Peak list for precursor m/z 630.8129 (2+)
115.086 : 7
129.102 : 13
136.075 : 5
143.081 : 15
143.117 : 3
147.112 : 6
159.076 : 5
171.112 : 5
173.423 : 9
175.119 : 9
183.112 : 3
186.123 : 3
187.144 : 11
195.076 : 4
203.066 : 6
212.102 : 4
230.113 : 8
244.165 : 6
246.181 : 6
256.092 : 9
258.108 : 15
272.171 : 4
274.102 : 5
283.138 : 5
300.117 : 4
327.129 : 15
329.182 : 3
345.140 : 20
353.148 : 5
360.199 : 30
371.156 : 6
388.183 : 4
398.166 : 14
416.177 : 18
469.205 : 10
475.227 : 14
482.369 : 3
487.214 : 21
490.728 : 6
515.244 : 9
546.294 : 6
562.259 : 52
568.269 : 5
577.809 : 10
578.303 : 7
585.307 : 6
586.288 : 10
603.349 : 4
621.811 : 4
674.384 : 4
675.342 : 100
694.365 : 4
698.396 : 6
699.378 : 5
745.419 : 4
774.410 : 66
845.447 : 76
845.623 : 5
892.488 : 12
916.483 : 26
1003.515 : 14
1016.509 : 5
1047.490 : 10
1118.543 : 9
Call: AADSAAVLSDGQR
Probability: 99%
PTMs: none; Molecular formula: C50H85N17O21; Theoretical neutral mass: 1259.6106 Da; Error: +0.5 ppm; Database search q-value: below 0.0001; Measured neutral mass: 1259.611 Da
Labelled peaks: 115.086: a_2; 143.081: b_2; 143.117: int. AV-CO; 159.076: int. SA; 171.112: int. AV; 175.119: y_1; 203.066: int. DS; 230.113: a_3; 256.092: int. ADS-H2O; 258.108: b_3; 274.102: int. ADS; 327.129: b_4-H2O; 329.182: int. SAAV; 345.140: b_4; 360.199: y_3; 388.183: a_5; 398.166: b_5-H2O; 416.177: b_5; 469.205: b_6-H2O; 475.227: y_4; 487.214: b_6; 562.259: y_5; 568.269: b_7-H2O; 586.288: b_7; 621.811: precursor-H2O(2+); 675.342: y_6; 774.410: y_7; 845.447: y_8; 916.483: y_9; 1003.515: y_10; 1118.543: y_11

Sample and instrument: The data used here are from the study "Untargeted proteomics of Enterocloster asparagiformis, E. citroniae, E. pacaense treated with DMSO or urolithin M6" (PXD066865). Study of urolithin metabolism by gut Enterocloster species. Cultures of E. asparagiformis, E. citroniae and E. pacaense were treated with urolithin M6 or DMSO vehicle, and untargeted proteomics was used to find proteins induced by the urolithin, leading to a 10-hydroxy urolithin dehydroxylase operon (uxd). For digestion, trypsin was used. MS used: Orbitrap Fusion.